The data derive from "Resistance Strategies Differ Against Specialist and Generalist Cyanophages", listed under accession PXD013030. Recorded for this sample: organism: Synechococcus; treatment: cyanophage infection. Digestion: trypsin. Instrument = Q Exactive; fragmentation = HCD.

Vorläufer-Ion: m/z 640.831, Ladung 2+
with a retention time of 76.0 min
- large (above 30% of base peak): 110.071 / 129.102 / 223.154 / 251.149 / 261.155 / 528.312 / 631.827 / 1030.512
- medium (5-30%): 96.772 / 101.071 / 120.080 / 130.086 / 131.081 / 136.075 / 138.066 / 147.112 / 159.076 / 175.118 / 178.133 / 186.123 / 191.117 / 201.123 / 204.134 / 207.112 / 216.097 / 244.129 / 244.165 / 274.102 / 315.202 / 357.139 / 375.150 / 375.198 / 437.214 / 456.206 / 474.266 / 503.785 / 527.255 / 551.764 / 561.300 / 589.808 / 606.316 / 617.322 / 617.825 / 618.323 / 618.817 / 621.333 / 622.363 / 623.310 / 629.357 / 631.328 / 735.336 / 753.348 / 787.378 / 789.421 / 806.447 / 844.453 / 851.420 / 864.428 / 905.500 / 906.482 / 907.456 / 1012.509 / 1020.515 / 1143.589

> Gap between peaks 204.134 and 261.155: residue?
The spacing comes out at 57.021. That corresponds to glycine (G), residue mass 57.021.

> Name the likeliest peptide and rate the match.
HIGETNTPGLGGK
Conf.: 99%
Competing matches: nothing close

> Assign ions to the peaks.
223.15: a2, 1030.51: y11, 251.15: b2, 110.07: immonium H, 528.31: y6, 631.83: precursor-18(2+), 129.10: y1-18, 261.16: y3, 1143.59: y12, 147.11: y1, 753.35: b7, 844.45: y9, 130.09: y1-17, 186.12: y2-18, 437.21: b4, 1020.52: b10, 204.13: y2, 1012.51: y11-18, 735.34: b7-18, 629.36: y7, 244.13: y3-17, 216.10: int(TN)

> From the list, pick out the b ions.
b2, b4, b7 and b10.